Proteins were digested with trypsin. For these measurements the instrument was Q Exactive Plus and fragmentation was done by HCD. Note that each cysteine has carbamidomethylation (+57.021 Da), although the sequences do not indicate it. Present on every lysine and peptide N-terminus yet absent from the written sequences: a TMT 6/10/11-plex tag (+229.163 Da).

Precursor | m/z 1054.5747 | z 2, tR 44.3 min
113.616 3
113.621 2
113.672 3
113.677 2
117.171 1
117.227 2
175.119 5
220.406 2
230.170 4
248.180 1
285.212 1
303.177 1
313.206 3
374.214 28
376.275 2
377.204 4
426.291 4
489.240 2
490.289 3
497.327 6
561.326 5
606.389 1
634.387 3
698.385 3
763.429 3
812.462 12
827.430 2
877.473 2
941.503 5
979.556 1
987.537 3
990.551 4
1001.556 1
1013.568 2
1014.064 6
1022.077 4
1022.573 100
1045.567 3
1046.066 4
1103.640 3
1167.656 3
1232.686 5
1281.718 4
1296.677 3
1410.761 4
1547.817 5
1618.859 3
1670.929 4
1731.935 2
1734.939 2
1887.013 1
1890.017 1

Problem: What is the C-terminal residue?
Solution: Arginine [R].

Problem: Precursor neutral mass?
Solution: Result 2107.135 Da; calc: (m/z − 1.00728) × 2.

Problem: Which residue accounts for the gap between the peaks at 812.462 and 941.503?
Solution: Measured gap 129.041 versus residue mass 129.043: a match to glutamate (E).

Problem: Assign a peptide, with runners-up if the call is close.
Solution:
#1 M[+15.9949]LAHENLIEPLLDAGAR (high)

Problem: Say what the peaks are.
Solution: 1022.573 is precursor-CH4SO++, 374.214 is y(4)+, 812.462 is y(8)+, 497.327 is b(3)-CH4SO+, 1547.817 is y(14)+, 561.326 is b(3)+, 1232.686 is b(9)-CH4SO+, 941.503 is y(9)+, 175.119 is y(1)+, 230.170 is cleaved tag, 990.551 is b(7)-CH4SO+, 377.204 is b(1)+, 1410.761 is y(13)+, 1281.718 is y(12)+, 1046.066 is precursor-NH3++, 426.291 is b(2)-CH4SO+, 1670.929 is b(13)-CH4SO+, 1296.677 is b(9)+, 490.289 is b(2)+, 763.429 is b(5)-CH4SO+, 1103.640 is b(8)-CH4SO+, 634.387 is b(4)-CH4SO+, 1045.567 is precursor-H2O++, 1618.859 is y(15)+, 698.385 is b(4)+, 827.430 is b(5)+, 877.473 is b(6)-CH4SO+, 1734.939 is b(13)+, 489.240 is y(5)+, 1731.935 is y(16)+, 303.177 is y(3)+

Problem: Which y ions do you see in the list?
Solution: y1, y3, y4, y5, y8, y9, y12, y13, y14, y15 and y16.